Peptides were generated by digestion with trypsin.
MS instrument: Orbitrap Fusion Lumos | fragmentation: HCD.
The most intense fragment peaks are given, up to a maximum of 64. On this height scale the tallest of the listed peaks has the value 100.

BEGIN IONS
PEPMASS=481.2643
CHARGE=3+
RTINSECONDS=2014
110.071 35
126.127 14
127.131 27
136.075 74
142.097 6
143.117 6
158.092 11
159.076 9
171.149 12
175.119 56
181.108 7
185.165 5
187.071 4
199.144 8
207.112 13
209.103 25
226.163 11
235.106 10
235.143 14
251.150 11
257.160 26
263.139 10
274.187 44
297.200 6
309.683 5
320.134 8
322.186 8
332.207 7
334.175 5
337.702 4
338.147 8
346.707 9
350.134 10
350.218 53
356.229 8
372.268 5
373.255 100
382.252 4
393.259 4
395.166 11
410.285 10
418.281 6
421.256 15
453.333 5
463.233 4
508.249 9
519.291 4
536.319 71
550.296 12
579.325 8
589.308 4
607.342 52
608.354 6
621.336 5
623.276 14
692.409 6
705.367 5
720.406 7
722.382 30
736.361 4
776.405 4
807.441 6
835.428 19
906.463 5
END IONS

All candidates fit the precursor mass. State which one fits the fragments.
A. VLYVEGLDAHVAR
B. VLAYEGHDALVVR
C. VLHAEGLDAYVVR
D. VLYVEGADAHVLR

Answer: C, VLHAEGLDAYVVR. Number of matched b and y ions: 1 for A, 3 for B, 11 for C and 1 for D.

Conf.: 0.99
Fragment matches:
- 373.255: y3
- 136.075: immonium Y
- 536.319: y4
- 175.119: y1
- 350.218: b3
- 274.187: y2
- 110.071: immonium H
- 722.382: y6
- 257.160: y2-NH3
- 209.103: HA internal
- 835.428: b8
- 421.256: b4
- 235.143: YV-CO internal
- 207.112: AY-CO internal
- 550.296: b5
- 171.149: VV-CO internal
- 251.150: LH internal
- 158.092: y1-NH3
- 395.166: HAEG internal
- 263.139: YV internal
- 350.134: DAY internal
- 235.106: AY internal
- 159.076: EG-CO internal
- 356.229: y3-NH3
- 320.134: HAE-H2O internal
- 322.186: LHA internal
- 338.147: HAE internal
- 199.144: VV internal
- 332.207: b3-H2O
- 720.406: b7
- 181.108: HA-CO internal
- 692.409: a7
- 334.175: AYV internal
- 185.165: a2
- 906.463: b9
- 393.259: a4
- 519.291: y4-NH3
- 589.308: b6-H2O
- 187.071: EG internal